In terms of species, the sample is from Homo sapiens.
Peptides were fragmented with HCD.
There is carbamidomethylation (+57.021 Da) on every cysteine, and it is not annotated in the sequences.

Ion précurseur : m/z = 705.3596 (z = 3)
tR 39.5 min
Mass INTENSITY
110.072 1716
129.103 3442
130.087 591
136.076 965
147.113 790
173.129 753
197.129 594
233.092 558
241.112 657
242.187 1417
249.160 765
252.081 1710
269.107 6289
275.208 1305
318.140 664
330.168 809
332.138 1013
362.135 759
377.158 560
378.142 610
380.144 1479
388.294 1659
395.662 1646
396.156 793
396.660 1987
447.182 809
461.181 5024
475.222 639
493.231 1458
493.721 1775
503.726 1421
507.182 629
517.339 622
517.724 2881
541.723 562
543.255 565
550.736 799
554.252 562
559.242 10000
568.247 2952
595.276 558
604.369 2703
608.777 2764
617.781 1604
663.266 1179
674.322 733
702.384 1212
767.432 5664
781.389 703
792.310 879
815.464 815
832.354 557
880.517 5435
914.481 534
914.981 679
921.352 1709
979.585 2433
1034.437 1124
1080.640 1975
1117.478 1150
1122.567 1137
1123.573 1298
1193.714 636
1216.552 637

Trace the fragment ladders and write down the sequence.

The precursor at m/z 705.3596, charge 3+, has a neutral mass of 2113.057 Da.

From a start of water plus a proton (19.018), the y ions read from the C-terminal end:
y1 147.113: +128.095 = K
y2 275.208: +128.095 = K
y3 388.294: +113.086 = L/I
y4 517.339: +129.045 = E
y5 604.369: +87.030 = S
y6 767.432: +163.063 = Y
y7 880.517: +113.085 = L/I
y8 979.585: +99.068 = V
y9 1080.640: +101.055 = T
y10 1193.714: +113.074 = L/I
From the final y ion to the whole peptide (MH+): 920.35 = a gap that this step does not resolve

b ladder (N-terminus first), start = proton (1.007):
b2 269.107: +268.100 = tentatively H + M, order unknown
b 663.266: +394.159 = a gap that this step does not resolve
b 792.310: +129.044 = E
b 921.352: +129.042 = E
b 1034.437: +113.085 = L/I

So far the sequence reads (268.100 Da)(394.159 Da)EELTVLYSELKK, with masses in place of the unread parts. Each L may be isoleucine.

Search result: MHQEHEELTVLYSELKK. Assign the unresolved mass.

- MH: calculated 268.099, observed 268.100
- QEH: calculated 394.160, observed 394.159
The whole peptide comes to 2113.051 Da, against 2113.057 measured.

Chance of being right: 0.99
Fragment assignments: 147.113: y1+ | 275.208: y2+ | 388.294: y3+ | 517.339: y4+ | 604.369: y5+ | 767.432: y6+ | 880.517: y7+ | 979.585: y8+ | 1080.640: y9+ | 1193.714: y10+ | 269.107: b2+ | 663.266: b5+ | 332.138: b5++ | 792.310: b6+ | 396.660: b6++ | 921.352: b7+ | 461.181: b7++ | 1034.437: b8+ | 517.724: b8++ | 568.247: b9++ | 617.781: b10++ | 674.322: b11++ | 129.103: y1-H2O+ | 130.087: y1-NH3+ | 914.481: y15-H2O++ | 914.981: y15-NH3++ | 380.144: b3-NH3+ | 1117.478: b9-H2O+ | 559.242: b9-H2O++ | 1216.552: b10-H2O+ | 608.777: b10-H2O++ | 241.112: a2+ | 242.187: internal LK | 330.168: internal SEL | 378.142: internal EHE-H2O | 396.156: internal EHE | 493.231: internal LYSE | 110.072: Imm-H | 136.076: Imm-Y